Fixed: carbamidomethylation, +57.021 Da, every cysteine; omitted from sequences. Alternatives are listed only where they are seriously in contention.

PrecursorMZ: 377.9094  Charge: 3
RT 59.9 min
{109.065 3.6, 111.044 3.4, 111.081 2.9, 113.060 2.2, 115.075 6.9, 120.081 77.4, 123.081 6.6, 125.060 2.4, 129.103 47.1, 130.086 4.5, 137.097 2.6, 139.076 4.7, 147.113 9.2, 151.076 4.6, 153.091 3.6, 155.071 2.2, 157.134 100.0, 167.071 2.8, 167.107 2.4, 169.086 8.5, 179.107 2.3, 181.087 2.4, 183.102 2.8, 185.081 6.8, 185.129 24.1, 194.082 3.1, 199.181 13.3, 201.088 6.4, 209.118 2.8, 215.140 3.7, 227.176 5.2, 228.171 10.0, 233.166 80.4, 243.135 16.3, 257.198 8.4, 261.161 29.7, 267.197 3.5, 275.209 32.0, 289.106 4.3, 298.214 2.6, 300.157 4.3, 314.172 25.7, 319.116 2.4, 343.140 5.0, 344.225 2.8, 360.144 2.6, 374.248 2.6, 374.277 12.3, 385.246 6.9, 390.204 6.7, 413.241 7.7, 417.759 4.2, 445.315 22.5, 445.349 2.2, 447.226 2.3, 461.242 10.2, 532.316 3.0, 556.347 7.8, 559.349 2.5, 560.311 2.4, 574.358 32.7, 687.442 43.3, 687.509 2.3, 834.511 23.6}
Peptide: ALLFLEAVKK
Certainty: almost certain
PTMs: none
Chemical formula: C55H94N12O13
Intensity explained: 85%
Bond coverage: 8 of 9
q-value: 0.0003
Protein's organism: Plasmodium berghei
Peaks accounted for: 147.113: y1, 275.209: y2, 374.277: y3, 445.315: y4, 574.358: y5, 687.442: y6, 344.225: y6++, 834.511: y7, 417.759: y7++, 185.129: b2, 298.214: b3, 129.103: y1-H2O, 130.086: y1-NH3, 257.198: y2-H2O, 556.347: y5-H2O, 157.134: a2, 199.181: int LL-CO, 201.088: int EA, 215.140: int LE-CO, 227.176: int LL, 228.171: int VK, 233.166: int LF-CO, 243.135: int LE, 261.161: int LF, 300.157: int EAV, 314.172: int LEA, 374.248: int LLF, 390.204: int FLE, 413.241: int LEAV, 461.242: int FLEA, 120.081: F immonium

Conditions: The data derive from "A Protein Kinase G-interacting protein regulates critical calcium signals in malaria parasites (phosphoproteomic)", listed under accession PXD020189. Sample species: Plasmodium berghei ANKA. The study examines how the cGMP-dependent protein kinase PKG controls calcium signals in malaria parasites through its partner protein ICM1. Phosphoproteomic analysis in Plasmodium berghei gametocytes maps a densely phosphorylated ICM1 region whose phosphorylation depends on PKG activity. Recorded for this sample: strain: ANKA. The proteins underwent trypsin digestion. MS used: Orbitrap Fusion Lumos.